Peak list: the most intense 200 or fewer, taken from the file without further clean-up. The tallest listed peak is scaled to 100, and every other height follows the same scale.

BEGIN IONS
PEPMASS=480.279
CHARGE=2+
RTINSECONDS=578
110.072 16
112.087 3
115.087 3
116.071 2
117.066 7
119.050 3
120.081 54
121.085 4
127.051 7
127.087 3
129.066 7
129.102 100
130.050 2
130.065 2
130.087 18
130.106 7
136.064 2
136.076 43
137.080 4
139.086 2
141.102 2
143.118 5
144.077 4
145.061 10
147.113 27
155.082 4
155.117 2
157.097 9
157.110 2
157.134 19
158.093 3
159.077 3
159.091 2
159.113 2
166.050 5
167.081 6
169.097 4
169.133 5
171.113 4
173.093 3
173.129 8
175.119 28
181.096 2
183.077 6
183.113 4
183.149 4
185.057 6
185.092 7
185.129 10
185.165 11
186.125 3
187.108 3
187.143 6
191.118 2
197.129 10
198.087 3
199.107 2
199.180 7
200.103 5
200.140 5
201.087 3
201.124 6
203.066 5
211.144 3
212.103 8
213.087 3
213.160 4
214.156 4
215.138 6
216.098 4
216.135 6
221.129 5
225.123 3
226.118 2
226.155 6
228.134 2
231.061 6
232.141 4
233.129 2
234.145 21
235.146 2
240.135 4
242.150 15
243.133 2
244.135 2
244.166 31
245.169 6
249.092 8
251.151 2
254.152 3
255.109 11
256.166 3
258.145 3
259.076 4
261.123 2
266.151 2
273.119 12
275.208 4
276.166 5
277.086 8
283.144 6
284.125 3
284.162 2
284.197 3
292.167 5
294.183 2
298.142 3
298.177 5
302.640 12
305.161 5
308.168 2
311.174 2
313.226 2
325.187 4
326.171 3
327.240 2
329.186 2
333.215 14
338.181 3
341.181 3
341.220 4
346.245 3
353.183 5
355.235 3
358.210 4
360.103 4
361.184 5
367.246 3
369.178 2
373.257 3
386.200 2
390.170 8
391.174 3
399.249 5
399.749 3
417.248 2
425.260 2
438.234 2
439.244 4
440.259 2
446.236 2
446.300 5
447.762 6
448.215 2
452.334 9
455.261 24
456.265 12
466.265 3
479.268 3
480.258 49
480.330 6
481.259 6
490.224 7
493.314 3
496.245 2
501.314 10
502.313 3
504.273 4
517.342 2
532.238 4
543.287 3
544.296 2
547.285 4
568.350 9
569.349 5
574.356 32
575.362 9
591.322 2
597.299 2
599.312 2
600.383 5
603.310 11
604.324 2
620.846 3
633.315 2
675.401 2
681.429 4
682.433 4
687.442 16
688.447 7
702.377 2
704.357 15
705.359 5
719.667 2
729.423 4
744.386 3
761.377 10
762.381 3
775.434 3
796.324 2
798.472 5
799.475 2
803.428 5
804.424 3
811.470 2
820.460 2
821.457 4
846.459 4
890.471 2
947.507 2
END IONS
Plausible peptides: {"GSQLGAIVSK": "near certain, 99%"}
Calculated monoisotopic mass: 958.5447 Da
Cleavages seen: 7 of 9
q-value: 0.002
From protein: NAD(P)H-hydrate epimerase (LOC100827801, A0A0Q3JDW0)
Protein's organism: Brachypodium distachyon
Labelled peaks: 147.113 (y1+); 234.145 (y2+); 333.215 (y3+); 446.300 (y4+); 574.356 (y6+); 687.442 (y7+); 145.061 (b2+); 273.119 (b3+); 386.200 (b4+); 129.102 (y1-H2O+); 130.087 (y1-NH3+); 216.135 (y2-H2O+); 798.472 (y8-NH3+); 399.249 (y8-H2O++); 127.051 (b2-H2O+); 255.109 (b3-H2O+); 369.178 (b4-NH3+); 117.066 (a2+); 358.210 (a4+); 242.150 (internal LGA); 284.197 (internal AIV); 341.220 (internal GAIV); 355.235 (internal LGAI); 235.146 (y2+ M+1); 399.749 (y8-H2O++ M+1); 575.362 (y6+ M+1); 688.447 (y7+ M+1); 799.475 (y8-NH3+ M+1)

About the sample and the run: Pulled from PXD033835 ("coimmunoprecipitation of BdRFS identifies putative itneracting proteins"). The sample was prepared from Brachypodium distachyon. Experimental condition: material: leaf; health: healthy; extract: co-immunoprecipitation eluate, in-gel trypsin digest. Digestion was done with trypsin. Acquisition: HCD on Q Exactive HF.